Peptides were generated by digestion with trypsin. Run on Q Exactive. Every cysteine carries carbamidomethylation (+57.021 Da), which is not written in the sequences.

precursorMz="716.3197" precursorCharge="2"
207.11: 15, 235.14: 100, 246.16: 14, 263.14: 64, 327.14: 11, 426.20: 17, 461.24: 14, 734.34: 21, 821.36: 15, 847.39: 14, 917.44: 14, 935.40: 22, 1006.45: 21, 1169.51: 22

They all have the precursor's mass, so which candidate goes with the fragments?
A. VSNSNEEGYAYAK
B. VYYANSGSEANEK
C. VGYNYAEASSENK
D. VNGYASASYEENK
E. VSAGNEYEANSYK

B, which is VYYANSGSEANEK. The b and y ion matches total 0 for A, 8 for B, 0 for C, 0 for D and 0 for E.

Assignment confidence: 99%
Peak labels: [(235.14, "a2"), (263.14, "b2"), (327.14, "int. YY"), (426.20, "b3"), (461.24, "y4"), (734.34, "y7"), (821.36, "y8"), (935.40, "y9"), (1006.45, "y10"), (1169.51, "y11")]